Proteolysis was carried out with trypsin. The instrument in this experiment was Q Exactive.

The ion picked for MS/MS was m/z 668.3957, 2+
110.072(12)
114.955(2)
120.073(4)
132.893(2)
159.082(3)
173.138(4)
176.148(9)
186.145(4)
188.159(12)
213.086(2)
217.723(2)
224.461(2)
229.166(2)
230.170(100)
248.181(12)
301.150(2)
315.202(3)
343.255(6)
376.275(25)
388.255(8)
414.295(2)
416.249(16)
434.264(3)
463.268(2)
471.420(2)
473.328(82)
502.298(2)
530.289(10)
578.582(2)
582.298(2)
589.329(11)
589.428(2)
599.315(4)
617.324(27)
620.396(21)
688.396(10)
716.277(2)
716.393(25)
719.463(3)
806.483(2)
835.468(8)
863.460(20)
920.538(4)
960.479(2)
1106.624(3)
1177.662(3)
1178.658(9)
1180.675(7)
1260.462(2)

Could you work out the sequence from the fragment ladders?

A precursor at m/z 668.3957 with charge 2+ means a neutral mass of 1334.777 Da.

The y ladder begins at 19.018 (water plus a proton) and is read from the C-terminus:
y1 376.275: +357.257 = K(+229.16)
y2 473.328: +97.053 = P
y3 620.396: +147.068 = F
y4 719.463: +99.067 = V
y6 920.538: +201.075 = perhaps N + S (order unknown)
Intact peptide (MH+) less the final y ion: 415.25 = W with the terminal +229.16

From the N-terminus, the b series, with one proton (1.007) as its origin:
b1 416.249: +415.242 = W with the terminal +229.16
b2 530.289: +114.040 = N
b3 617.324: +87.035 = S
b4 716.393: +99.069 = V
b5 863.460: +147.067 = F
MH+ - H2O - last b ion: 454.31 = perhaps K(+229.16) + P (order unknown)

Matched to [TMT6plex]-WNSVFPK[TMT6plex], 1334.775 Da calc.

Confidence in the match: confident
Labelled peaks: {"230.17": "tag ion", "473.33": "y2", "617.32": "b3", "716.39": "b4", "376.28": "y1", "620.40": "y3", "863.46": "b5", "416.25": "b1", "589.33": "a3", "530.29": "b2", "688.40": "a4", "388.26": "a1", "835.47": "a5", "599.32": "b3-H2O", "920.54": "y6", "719.46": "y4", "301.15": "internal NSV", "502.30": "a2"}